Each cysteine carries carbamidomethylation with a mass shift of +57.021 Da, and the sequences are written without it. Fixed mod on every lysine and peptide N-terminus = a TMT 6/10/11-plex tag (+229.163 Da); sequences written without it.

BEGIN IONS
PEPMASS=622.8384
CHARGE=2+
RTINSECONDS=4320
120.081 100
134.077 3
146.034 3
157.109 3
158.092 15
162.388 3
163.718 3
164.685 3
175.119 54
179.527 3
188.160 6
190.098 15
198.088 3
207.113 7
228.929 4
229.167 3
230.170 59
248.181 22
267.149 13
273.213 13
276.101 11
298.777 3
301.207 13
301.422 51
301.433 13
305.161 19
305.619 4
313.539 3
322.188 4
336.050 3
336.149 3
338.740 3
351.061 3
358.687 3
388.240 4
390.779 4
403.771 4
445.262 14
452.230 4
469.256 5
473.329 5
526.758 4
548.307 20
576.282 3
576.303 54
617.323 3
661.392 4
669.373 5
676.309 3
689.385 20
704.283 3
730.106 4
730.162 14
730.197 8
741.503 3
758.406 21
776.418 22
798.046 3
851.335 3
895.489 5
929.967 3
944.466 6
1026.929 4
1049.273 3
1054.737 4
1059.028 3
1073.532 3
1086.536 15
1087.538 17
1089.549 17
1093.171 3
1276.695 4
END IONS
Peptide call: ASGMLSFFR
Match confidence: secure, 99%
Elemental formula: C54[13C]4H90N13[15N]O14S | Theoretical neutral mass: 1243.6586 Da | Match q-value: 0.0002 | Source protein: 1-phosphatidylinositol 3-phosphate 5-kinase (Pikfyve, Q9Z1T6) | Observed mass: 1243.662 Da | Order not fixed by the main ion series: none
Annotation:
120.08: Imm-F
230.17: tag ion
175.12: y1
576.30: b4
776.42: b6
758.41: b6-H2O
548.31: a4
689.39: b5
305.16: y2-NH3
158.09: y1-NH3
445.26: b3
273.21: a1
301.21: b1
276.10: SGM internal
944.47: y8
469.26: y3
669.37: y5
661.39: a5
388.24: b2
322.19: y2
452.23: y3-NH3
157.11: y1-H2O

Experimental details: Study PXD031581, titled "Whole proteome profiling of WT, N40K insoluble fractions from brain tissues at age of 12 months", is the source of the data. Sample species: Mus musculus. Hippocampus extracted with RIPA; insoluble pellet in 8 M urea/2% SDS, in-gel digestion, TMT labeling, basic pH RP-HPLC into 80 fractions, 2.5 h C18 nanoLC gradient, Q Exactive HF data-dependent MS/MS. Experimental condition: run type: fraction series; material: hippocampus; time: 12 months of age; extract: RIPA-insoluble fraction (8 M urea, 2% SDS); tmt mix: wild type and N40K transgenic; fraction: 36. The protein sample was treated with trypsin for digestion. MS2 spectra: HCD, acquired on Q Exactive HF.